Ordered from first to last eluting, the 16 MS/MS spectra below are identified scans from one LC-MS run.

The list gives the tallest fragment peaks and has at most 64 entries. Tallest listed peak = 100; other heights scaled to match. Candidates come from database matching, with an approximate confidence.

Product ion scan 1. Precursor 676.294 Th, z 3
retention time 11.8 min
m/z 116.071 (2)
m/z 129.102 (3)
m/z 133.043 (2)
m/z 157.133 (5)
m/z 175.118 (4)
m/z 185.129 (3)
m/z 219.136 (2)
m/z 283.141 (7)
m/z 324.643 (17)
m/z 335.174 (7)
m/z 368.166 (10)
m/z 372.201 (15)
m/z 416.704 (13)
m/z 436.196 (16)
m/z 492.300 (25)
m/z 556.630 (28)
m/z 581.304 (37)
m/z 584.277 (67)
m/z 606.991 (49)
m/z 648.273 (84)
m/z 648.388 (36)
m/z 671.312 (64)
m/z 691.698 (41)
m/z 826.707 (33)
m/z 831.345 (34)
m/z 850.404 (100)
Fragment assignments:
m/z 175.118: y1 +R
m/z 436.196: y3 +NM[+15.9949]
m/z 648.273: y5 +PD
m/z 324.643: y5^2
m/z 185.129: b2 +AL
m/z 581.304: b6
m/z 850.404: b9 +PGD
m/z 372.201: y3-64
m/z 584.277: y5-64
m/z 671.312: y6-64
m/z 831.345: y7-64
m/z 416.704: b9-18^2
m/z 157.133: a2
m/z 283.141: int PAN
m/z 133.043: immonium C(cam)
Possible sequences: {"ALTAHSPGDPANC[+57.0215]SPDNM[+15.9949]R": "90%"}
PTMs: carbamidomethylation on C13 and oxidation on M18
Bond coverage: 6 of 18
Species: Chlamydomonas reinhardtii
Residues whose order the peaks leave open: A1-L2, T3-S6, P7-D9, P10-S14, P15-D16, N17-M18

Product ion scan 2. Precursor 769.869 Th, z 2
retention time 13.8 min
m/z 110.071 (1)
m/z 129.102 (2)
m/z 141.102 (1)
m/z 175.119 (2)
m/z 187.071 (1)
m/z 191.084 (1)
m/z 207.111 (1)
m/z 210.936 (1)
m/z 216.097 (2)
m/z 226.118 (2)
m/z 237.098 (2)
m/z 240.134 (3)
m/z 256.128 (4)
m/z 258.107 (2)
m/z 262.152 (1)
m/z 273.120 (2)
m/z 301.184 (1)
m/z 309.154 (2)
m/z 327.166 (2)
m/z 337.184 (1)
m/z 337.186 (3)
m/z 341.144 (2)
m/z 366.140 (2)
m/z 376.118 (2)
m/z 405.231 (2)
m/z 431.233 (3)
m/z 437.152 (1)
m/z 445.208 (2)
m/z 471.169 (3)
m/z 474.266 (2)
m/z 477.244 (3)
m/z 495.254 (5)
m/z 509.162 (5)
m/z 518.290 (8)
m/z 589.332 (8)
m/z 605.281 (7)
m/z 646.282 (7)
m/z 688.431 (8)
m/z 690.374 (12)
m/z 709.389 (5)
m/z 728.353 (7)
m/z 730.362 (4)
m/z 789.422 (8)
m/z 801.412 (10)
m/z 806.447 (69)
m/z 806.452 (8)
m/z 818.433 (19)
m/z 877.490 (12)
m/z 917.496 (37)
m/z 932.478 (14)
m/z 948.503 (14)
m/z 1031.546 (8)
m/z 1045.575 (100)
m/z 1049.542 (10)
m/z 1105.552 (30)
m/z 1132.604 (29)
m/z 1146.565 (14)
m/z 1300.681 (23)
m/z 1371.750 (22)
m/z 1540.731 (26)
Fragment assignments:
m/z 518.290: y6
m/z 589.332: y7 +A
m/z 690.374: y8 +T
m/z 818.433: y9 +Q
m/z 917.496: y10 +V
m/z 1105.552: y12 +GM
m/z 129.102: y1-18
m/z 801.412: y9-17
m/z 191.084: a2
m/z 216.097: int GSA
m/z 273.120: int SQG
Possible sequences: {"MSSQGMVQTAGGSAVK": "90%"}
PTMs: none
Bond coverage: 6 of 15
Species: Chlamydomonas reinhardtii
Residues whose order the peaks leave open: M1-Q4, G5-M6, G11-K16

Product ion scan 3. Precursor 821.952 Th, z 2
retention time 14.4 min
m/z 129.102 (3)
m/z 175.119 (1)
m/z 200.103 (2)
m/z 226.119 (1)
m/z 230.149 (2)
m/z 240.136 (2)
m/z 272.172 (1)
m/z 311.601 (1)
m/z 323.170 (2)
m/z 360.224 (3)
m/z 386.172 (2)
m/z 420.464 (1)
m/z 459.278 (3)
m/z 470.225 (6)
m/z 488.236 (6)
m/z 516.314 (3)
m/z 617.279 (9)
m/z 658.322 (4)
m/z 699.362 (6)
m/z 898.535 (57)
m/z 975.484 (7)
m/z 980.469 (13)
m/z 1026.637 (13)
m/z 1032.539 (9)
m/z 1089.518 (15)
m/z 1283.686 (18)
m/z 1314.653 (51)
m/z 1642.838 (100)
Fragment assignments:
m/z 360.224: y3 +NVK
m/z 516.314: y5 +GV
m/z 898.535: y9
m/z 1026.637: y10 +K
m/z 488.236: b4
m/z 617.279: b5 +E
m/z 1283.686: b12
m/z 699.362: b13^2 +N
m/z 129.102: y1-18
m/z 470.225: b4-18
Possible sequences: {"[+42.0106]-STKEEKPTLAGVNVK": "90%"}
PTMs: acetylation on the N-terminus
Bond coverage: 6 of 14
Species: Chlamydomonas reinhardtii
Residues whose order the peaks leave open: S1-E4, P7-A10, G11-V12, V14-K15

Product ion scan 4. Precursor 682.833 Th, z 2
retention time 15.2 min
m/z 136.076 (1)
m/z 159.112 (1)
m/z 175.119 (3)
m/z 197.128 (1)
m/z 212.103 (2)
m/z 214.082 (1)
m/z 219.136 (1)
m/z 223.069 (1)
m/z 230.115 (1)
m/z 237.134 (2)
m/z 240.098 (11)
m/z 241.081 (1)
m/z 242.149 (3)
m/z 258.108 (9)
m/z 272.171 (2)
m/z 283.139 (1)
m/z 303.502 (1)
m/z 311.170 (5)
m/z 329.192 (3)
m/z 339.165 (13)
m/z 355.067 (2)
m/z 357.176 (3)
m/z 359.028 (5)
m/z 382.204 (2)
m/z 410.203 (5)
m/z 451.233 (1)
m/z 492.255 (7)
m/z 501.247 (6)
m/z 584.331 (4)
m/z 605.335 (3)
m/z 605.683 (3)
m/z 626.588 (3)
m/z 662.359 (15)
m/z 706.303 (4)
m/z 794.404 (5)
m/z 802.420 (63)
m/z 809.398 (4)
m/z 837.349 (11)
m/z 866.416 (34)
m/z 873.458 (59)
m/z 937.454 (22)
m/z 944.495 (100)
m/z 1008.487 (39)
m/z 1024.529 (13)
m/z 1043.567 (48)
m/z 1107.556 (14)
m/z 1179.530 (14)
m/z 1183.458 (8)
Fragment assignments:
m/z 175.119: y1 +R
m/z 272.171: y2 +P
m/z 329.192: y3 +G
m/z 492.255: y4 +Y
m/z 605.335: y5 +I
m/z 662.359: y6 +G
m/z 809.398: y7 +M[+15.9949]
m/z 866.416: y8 +G
m/z 937.454: y9 +A
m/z 1008.487: y10 +A
m/z 1107.556: y11 +V
m/z 258.108: b2 +EQ
m/z 357.176: b3 +V
m/z 802.420: y8-64
m/z 873.458: y9-64
m/z 944.495: y10-64
m/z 1043.567: y11-64
m/z 240.098: b2-18
m/z 241.081: b2-17
m/z 339.165: b3-18
m/z 410.203: b4-18
m/z 230.115: a2
m/z 242.149: int VAA
m/z 136.076: immonium Y
Possible sequences: {"EQVAAGM[+15.9949]GIYGPR": "99%"}
PTMs: oxidation on M7
Bond coverage: 11 of 12
Residues whose order the peaks leave open: E1-Q2

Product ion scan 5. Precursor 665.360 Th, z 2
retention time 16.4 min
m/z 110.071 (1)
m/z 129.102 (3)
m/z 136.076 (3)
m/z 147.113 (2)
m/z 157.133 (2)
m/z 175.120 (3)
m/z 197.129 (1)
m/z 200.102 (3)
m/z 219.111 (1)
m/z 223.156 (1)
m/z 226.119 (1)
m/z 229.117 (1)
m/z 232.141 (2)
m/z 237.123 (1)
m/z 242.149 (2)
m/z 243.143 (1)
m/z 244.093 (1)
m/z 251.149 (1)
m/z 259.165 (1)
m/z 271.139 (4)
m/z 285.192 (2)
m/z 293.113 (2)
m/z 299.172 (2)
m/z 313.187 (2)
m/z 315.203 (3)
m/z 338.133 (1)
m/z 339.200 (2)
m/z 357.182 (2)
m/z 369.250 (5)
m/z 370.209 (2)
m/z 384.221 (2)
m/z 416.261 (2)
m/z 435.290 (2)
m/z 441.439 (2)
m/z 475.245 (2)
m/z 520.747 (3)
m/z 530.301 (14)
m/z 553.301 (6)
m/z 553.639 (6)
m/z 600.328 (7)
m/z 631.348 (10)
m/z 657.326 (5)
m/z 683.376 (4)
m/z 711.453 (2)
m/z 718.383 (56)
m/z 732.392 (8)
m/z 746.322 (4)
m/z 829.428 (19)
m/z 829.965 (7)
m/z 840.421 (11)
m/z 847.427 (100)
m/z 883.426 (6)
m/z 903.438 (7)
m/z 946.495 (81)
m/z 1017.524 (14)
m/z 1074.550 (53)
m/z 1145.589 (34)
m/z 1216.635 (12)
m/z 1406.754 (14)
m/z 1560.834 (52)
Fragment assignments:
m/z 175.120: y1 +R
m/z 232.141: y2 +G
m/z 416.261: y4 +AL
m/z 530.301: y6 +GG
m/z 631.348: y7 +T
m/z 718.383: y8 +S
m/z 847.427: y9 +E
m/z 946.495: y10 +V
m/z 1017.524: y11 +A
m/z 1074.550: y12 +G
m/z 1145.589: y13 +A
m/z 1216.635: y14 +A
m/z 313.187: b4
m/z 384.221: b5 +A
m/z 829.428: y9-18
m/z 157.133: a2
m/z 285.192: a4
m/z 200.102: int AAG
m/z 229.117: int VE
m/z 242.149: int GAL
m/z 271.139: int AAGA
m/z 299.172: int AGAV
Possible sequences: {"LAAGAVESTGGALGR": "99%"}
PTMs: none
Bond coverage: 12 of 14
Species: Chlamydomonas reinhardtii
Residues whose order the peaks leave open: A12-L13

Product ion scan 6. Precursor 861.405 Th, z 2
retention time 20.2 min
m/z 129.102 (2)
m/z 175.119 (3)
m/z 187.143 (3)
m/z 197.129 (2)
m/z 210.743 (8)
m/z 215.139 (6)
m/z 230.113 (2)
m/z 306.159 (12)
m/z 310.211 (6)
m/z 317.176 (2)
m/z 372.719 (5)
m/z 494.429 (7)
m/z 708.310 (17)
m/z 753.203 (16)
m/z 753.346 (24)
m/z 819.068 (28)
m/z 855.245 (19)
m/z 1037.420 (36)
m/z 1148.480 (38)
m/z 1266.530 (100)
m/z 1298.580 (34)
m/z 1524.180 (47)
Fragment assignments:
m/z 175.119: y1 +R
m/z 306.159: y2 +M
m/z 1037.420: y9
m/z 1266.530: y11 +TQ
m/z 215.139: b2 +IT
m/z 197.129: b2-18
m/z 310.211: b3-18
m/z 187.143: a2
m/z 230.113: int QT
Possible sequences: {"ITLQTQEEATDADMR": "90%"}
PTMs: none
Bond coverage: 5 of 14
Species: Chlamydomonas reinhardtii
Residues whose order the peaks leave open: I1-T2, L3-Q4, T5-Q6, E7-D13

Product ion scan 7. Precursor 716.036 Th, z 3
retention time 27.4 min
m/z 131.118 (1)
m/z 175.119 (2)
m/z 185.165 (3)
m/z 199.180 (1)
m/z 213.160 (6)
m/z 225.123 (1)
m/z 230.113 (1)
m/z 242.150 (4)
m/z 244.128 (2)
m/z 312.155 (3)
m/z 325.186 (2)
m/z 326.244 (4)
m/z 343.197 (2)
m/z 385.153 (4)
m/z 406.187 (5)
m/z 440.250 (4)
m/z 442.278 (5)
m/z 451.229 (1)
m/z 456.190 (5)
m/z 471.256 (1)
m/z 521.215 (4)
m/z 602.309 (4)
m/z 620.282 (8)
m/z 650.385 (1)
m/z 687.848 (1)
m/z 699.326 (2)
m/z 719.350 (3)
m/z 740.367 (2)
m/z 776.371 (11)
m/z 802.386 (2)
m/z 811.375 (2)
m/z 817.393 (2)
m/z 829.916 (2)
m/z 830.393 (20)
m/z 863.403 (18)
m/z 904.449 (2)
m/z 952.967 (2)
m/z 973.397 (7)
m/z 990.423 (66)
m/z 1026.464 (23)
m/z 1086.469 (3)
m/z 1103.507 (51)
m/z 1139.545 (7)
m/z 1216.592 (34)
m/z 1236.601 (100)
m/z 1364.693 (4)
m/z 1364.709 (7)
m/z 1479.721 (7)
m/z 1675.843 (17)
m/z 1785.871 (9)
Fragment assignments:
m/z 175.119: y1 +R
m/z 406.187: y3 +C[+57.0215]A
m/z 521.215: y4 +D
m/z 620.282: y5 +V
m/z 719.350: y6 +V
m/z 776.371: y7 +G
m/z 863.403: y8 +S
m/z 1026.464: y9 +Y
m/z 1139.545: y10 +I
m/z 1236.601: y11 +P
m/z 1364.693: y12 +K
m/z 1479.721: y13 +D
m/z 740.367: y13^2
m/z 1675.843: y15 +PV
m/z 242.150: b2 +LQ
m/z 343.197: b3 +T
m/z 471.256: b4 +Q
m/z 829.916: y15-17^2
m/z 225.123: b2-17
m/z 325.186: b3-18
m/z 230.113: int QT
m/z 244.128: int DK
m/z 312.155: int PVD
m/z 440.250: int PVDK
m/z 650.385: int PVDKPI
Possible sequences: {"LQTQPVDKPIYSGVVDC[+57.0215]AR": "99%"}
PTMs: carbamidomethylation on C17
Bond coverage: 15 of 18
Species: Chlamydomonas reinhardtii
Residues whose order the peaks leave open: L1-Q2, P5-V6, C17-A18
Probable co-eluting peptide: LVIIC[+57.0215]NNC[+57.0215]PAVR (2+), giving b2 213.160, b3 326.244, y4 442.278, y5 602.309, y7 830.393, y8 990.423, y9 1103.507, y10 1216.592

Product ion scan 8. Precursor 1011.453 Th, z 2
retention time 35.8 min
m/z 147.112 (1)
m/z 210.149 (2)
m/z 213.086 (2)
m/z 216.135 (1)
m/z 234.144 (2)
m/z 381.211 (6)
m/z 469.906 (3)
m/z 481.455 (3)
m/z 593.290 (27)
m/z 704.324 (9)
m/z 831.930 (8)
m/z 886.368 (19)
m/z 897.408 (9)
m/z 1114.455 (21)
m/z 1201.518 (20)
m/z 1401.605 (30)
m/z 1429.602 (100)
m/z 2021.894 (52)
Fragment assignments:
m/z 147.112: y1 +K
m/z 234.144: y2 +S
m/z 381.211: y3 +F
m/z 593.290: y5 +PD
m/z 897.408: y16^2
m/z 1114.455: b10
m/z 1429.602: b13 +SVE
m/z 216.135: y2-18
m/z 704.324: y6-18
m/z 1401.605: a13
m/z 2021.894: prec
m/z 213.086: int PD
Possible sequences: {"[+42.0106]-ADGREEGEIDSVEPDFSK": "90%"}
PTMs: acetylation on the N-terminus
Bond coverage: 6 of 17
Species: Chlamydomonas reinhardtii
Residues whose order the peaks leave open: A1-D2, G3-D10, S11-E13, P14-D15

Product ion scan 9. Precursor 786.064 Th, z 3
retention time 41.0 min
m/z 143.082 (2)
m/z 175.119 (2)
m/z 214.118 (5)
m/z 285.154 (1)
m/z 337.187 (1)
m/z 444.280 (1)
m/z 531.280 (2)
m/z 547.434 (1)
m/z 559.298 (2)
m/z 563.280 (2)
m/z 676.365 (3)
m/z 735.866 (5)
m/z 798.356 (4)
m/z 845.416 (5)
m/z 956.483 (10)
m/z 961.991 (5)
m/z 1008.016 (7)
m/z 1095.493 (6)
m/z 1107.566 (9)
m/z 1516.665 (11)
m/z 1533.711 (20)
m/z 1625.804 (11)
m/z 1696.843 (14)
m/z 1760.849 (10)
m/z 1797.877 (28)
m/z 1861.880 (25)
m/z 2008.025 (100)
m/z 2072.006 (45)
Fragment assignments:
m/z 175.119: y1 +R
m/z 1533.711: y12
m/z 845.416: y14^2 +GV
m/z 1760.849: y15 +A
m/z 1861.880: y16 +T
m/z 2072.006: y18 +PL
m/z 1107.566: y20^2 +AA
m/z 143.082: b2 +AA
m/z 214.118: b3 +A
m/z 285.154: b4 +A
m/z 1516.665: y12-17
m/z 1625.804: y14-64
m/z 1696.843: y15-64
m/z 1797.877: y16-64
m/z 2008.025: y18-64
Possible sequences: {"AAAAPLTAGVPASDREQWLM[+15.9949]ER": "90%"}
PTMs: oxidation on M20
Bond coverage: 8 of 21
Species: Chlamydomonas reinhardtii
Residues whose order the peaks leave open: P5-L6, G9-V10, P11-E21

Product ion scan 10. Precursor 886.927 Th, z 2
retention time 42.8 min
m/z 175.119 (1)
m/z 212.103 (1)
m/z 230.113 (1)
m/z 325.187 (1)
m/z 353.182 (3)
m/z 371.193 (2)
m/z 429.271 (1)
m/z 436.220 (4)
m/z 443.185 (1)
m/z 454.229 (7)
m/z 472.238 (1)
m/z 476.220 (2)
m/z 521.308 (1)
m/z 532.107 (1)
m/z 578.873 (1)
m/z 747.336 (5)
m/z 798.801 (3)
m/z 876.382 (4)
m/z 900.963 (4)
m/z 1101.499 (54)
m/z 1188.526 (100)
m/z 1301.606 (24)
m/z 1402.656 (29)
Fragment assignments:
m/z 175.119: y1 +R
m/z 476.220: y3 +WD
m/z 747.336: y6 +AAE
m/z 876.382: y7 +E
m/z 1101.499: y9 +PQ
m/z 1188.526: y10 +S
m/z 1301.606: y11 +I
m/z 1402.656: y12 +T
m/z 371.193: b3 +ELQ
m/z 472.238: b4 +T
m/z 353.182: b3-18
m/z 454.229: b4-18
m/z 212.103: int QT-18
m/z 230.113: int QT
Possible sequences: {"ELQTISPQEAAEWDR": "99%"}
PTMs: none
Bond coverage: 8 of 14
Species: Chlamydomonas reinhardtii
Residues whose order the peaks leave open: E1-Q3, P7-Q8, A10-E12, W13-D14

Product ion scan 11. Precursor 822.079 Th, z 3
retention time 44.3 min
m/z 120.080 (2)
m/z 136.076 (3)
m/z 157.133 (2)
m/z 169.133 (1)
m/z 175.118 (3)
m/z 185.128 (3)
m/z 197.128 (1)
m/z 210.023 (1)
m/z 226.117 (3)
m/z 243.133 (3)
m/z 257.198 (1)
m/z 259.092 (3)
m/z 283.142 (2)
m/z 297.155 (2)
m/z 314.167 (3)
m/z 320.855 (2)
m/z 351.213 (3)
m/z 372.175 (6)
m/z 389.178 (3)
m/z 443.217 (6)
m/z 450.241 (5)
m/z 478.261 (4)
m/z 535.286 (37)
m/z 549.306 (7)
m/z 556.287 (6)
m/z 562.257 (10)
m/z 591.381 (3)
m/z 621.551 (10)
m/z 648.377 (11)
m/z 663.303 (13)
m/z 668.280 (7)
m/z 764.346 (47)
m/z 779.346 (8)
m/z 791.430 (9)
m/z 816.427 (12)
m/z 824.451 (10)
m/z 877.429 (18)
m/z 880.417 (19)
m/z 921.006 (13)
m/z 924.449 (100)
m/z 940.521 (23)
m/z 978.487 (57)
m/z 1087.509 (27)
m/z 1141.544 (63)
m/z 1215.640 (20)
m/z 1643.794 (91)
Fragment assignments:
m/z 175.118: y1 +R
m/z 562.257: y5
m/z 663.303: y6 +T
m/z 764.346: y7 +T
m/z 877.429: y8 +L
m/z 978.487: y9 +T
m/z 1141.544: y10 +Y
m/z 450.241: b4
m/z 549.306: b5 +V
m/z 648.377: b6 +V
m/z 351.213: a3
m/z 120.080: immonium F
m/z 136.076: immonium Y
Possible sequences: {"HQLAVVAANNGTFYTLTTGSNER": "90%"}
PTMs: none
Bond coverage: 10 of 22
Species: Chlamydomonas reinhardtii
Residues whose order the peaks leave open: H1-A4, A7-F13, G19-E22

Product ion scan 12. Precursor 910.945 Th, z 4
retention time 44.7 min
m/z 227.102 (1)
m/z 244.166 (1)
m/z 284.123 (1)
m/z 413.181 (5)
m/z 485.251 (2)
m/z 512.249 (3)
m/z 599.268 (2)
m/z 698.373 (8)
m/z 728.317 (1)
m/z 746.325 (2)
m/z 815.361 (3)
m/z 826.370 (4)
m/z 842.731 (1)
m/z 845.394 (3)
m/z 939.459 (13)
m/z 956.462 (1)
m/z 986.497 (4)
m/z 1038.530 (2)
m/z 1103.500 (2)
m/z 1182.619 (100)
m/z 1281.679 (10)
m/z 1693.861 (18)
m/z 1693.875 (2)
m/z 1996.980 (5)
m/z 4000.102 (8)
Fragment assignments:
m/z 244.166: y2 +PK
m/z 698.373: y6
m/z 986.497: y8 +C[+57.0215]K
m/z 1182.619: y10 +PV
m/z 1281.679: y11 +V
m/z 1693.861: y14 +PEW
m/z 1996.980: y17 +SSE
m/z 746.325: b7
m/z 845.394: b8 +V
m/z 284.123: b3-18
m/z 599.268: b6-18
m/z 728.317: b7-18
m/z 956.462: b9-17
m/z 227.102: int EP
m/z 413.181: int PEW
m/z 485.251: int PVC[+57.0215]K
m/z 512.249: int PEWV
Possible sequences: {"ATEESVEVKPVASTSESSEPEWVPVC[+57.0215]KPEDLPK": "90%"}
PTMs: carbamidomethylation on C26
Bond coverage: 9 of 32
Species: Chlamydomonas reinhardtii
Residues whose order the peaks leave open: A1-E7, K9-E16, S17-E19, P20-W22, P24-V25, C26-K27, P28-L31, P32-K33

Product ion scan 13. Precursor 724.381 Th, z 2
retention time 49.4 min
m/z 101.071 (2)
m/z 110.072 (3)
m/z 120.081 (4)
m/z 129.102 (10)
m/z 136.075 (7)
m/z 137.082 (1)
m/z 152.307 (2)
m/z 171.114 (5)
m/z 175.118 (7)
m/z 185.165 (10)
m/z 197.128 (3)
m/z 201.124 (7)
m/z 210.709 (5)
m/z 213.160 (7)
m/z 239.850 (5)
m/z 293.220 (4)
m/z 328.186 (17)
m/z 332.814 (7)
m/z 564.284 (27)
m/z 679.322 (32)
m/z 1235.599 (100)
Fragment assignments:
m/z 175.118: y1 +R
m/z 564.284: y5
m/z 1235.599: y11
m/z 213.160: b2 +LV
m/z 328.186: b3 +D
m/z 185.165: a2
m/z 101.071: immonium Q
m/z 120.081: immonium F
Possible sequences: {"LVDINTIDGFQGR": "90%"}
PTMs: none
Bond coverage: 4 of 12
Species: Chlamydomonas reinhardtii
Residues whose order the peaks leave open: L1-V2, I4-D8, G9-G12

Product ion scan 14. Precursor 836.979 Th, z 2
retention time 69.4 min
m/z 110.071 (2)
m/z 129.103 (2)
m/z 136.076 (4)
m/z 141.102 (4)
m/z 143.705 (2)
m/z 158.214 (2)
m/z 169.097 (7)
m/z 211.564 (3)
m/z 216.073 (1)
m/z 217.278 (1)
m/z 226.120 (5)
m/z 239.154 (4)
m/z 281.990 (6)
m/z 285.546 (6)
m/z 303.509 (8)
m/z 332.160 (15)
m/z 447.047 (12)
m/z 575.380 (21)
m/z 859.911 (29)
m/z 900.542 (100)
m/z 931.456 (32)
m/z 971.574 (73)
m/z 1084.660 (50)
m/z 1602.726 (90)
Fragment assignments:
m/z 575.380: y5
m/z 900.542: y8 +PEV
m/z 971.574: y9 +A
m/z 1084.660: y10 +L
m/z 129.103: a2
m/z 141.102: int PA-28
m/z 169.097: int PA
m/z 332.160: int PAY
m/z 136.076: immonium Y
Possible sequences: {"VGTPAYLAPEVILTTK": "90%"}
PTMs: none
Bond coverage: 4 of 15
Species: Chlamydomonas reinhardtii
Residues whose order the peaks leave open: V1-Y6, P9-V11, I12-K16

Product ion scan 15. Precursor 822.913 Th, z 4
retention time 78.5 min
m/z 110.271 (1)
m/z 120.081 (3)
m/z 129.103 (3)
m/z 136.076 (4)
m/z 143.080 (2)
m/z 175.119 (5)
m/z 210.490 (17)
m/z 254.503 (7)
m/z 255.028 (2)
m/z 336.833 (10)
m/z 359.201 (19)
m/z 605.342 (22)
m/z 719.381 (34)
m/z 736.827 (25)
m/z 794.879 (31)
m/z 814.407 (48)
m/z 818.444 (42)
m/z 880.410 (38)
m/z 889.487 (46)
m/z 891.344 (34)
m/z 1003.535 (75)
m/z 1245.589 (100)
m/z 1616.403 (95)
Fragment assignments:
m/z 175.119: y1 +R
m/z 359.201: y3 +SP
m/z 605.342: y5 +FV
m/z 719.381: y6 +N
m/z 818.444: y7 +V
m/z 889.487: y8 +A
m/z 1003.535: y9 +N
m/z 143.080: b2 +AA
m/z 120.081: immonium F
m/z 136.076: immonium Y
Possible sequences: {"AAEYM[+15.9949]THAPLGSLNSVGGVATEINAVNFVSPR": "90%"}
PTMs: oxidation on M5
Bond coverage: 8 of 31
Species: Chlamydomonas reinhardtii
Residues whose order the peaks leave open: E3-I23, F28-V29, S30-P31

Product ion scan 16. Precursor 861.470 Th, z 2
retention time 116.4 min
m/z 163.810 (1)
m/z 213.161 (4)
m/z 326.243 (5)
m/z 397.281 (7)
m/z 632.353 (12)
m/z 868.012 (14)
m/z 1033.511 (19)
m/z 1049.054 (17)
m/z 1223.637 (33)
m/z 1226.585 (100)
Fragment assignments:
m/z 1226.585: y10
m/z 213.161: b2 +VI
m/z 326.243: b3 +L
m/z 397.281: b4 +A
Possible sequences: {"VILAVPDISMVDFFR": "90%"}
PTMs: none
Bond coverage: 4 of 14
Residues whose order the peaks leave open: V1-I2, P6-R15

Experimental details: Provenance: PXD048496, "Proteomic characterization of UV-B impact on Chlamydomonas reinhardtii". Taxonomy: Chlamydomonas reinhardtii. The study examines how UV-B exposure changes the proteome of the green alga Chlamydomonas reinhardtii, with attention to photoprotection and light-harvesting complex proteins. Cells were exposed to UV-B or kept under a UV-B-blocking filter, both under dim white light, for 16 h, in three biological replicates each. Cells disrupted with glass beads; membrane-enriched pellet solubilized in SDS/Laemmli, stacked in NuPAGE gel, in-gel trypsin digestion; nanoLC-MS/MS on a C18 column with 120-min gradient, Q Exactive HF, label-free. Experimental condition: material: cells, membrane-enriched pellet; treatment: UV-B; time: 16 h; medium: High Salt Medium. Protease for the digest: trypsin. Spectrometer: Q Exactive HF.